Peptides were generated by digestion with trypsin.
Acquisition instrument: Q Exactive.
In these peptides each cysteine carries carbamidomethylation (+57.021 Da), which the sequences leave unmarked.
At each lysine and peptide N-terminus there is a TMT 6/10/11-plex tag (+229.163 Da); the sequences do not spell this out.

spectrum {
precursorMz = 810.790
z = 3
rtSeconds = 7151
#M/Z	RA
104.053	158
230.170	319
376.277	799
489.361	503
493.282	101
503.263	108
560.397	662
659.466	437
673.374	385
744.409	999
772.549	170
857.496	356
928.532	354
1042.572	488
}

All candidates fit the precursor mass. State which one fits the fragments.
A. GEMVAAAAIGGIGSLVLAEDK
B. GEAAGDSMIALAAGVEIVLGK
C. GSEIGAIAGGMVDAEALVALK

Answer: C

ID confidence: secure, 99%
Annotated peaks:
y(1)+: 376.277
y(2)+: 489.361
y(3)+: 560.397
y(4)+: 659.466
y(5)+: 772.549
b(3)+: 503.263
b(5)+: 673.374
b(6)+: 744.409
b(7)+: 857.496
b(8)+: 928.532
b(10)+: 1042.572
imm. M: 104.053
intact tag: 230.170